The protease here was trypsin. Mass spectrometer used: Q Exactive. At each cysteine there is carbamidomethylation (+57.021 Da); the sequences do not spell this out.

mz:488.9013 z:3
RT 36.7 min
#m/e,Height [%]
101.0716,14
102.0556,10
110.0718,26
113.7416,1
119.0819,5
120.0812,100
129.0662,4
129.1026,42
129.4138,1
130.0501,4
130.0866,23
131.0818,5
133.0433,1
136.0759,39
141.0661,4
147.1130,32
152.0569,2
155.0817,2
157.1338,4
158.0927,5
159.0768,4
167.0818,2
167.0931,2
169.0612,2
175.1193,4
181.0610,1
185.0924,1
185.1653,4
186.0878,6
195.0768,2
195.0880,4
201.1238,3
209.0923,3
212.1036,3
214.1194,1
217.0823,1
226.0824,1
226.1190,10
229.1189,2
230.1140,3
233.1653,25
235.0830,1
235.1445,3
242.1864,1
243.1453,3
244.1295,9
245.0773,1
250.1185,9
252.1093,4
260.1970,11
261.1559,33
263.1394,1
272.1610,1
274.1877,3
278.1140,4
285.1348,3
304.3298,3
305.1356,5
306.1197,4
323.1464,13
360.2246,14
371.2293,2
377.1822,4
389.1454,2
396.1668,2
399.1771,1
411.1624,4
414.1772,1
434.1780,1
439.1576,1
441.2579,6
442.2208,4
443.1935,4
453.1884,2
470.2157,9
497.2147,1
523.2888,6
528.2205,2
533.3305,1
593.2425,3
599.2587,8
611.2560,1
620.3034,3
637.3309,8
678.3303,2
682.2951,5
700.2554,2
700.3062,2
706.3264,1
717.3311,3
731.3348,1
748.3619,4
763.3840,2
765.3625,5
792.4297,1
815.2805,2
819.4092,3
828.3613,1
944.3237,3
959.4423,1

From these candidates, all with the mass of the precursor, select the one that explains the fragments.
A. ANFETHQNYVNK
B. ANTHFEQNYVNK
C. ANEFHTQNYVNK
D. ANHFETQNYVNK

D, namely ANHFETQNYVNK. Compare the matched b and y ions: 9 for A, 9 for B, 10 for C and 12 for D.

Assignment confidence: secure, 99%
Explained peaks: 147.1130 -> y1, 261.1559 -> y2, 131.0818 -> y2(2+), 360.2246 -> y3, 523.2888 -> y4, 637.3309 -> y5, 186.0878 -> b2, 323.1464 -> b3, 470.2157 -> b4, 599.2587 -> b5, 700.3062 -> b6, 828.3613 -> b7, 129.1026 -> y1-H2O, 130.0866 -> y1-NH3, 243.1453 -> y2-H2O, 244.1295 -> y2-NH3, 620.3034 -> y5-NH3, 748.3619 -> y6-NH3, 169.0612 -> b2-NH3, 305.1356 -> b3-H2O, 306.1197 -> b3-NH3, 453.1884 -> b4-NH3, 682.2951 -> b6-H2O, 158.0927 -> a2, 442.2208 -> a4, 212.1036 -> int. TQ-H2O, 214.1194 -> int. VN, 230.1140 -> int. TQ, 235.1445 -> int. YV-CO, 250.1185 -> int. NY-CO, 252.1093 -> int. NH, 263.1394 -> int. YV, 278.1140 -> int. NY, 285.1348 -> int. HF, 377.1822 -> int. NYV, 396.1668 -> int. HFE-H2O, 399.1771 -> int. NHF, 414.1772 -> int. HFE, 528.2205 -> int. NHFE, 101.0716 -> immonium Q, 102.0556 -> immonium E, 110.0718 -> immonium H, 120.0812 -> immonium F, 136.0759 -> immonium Y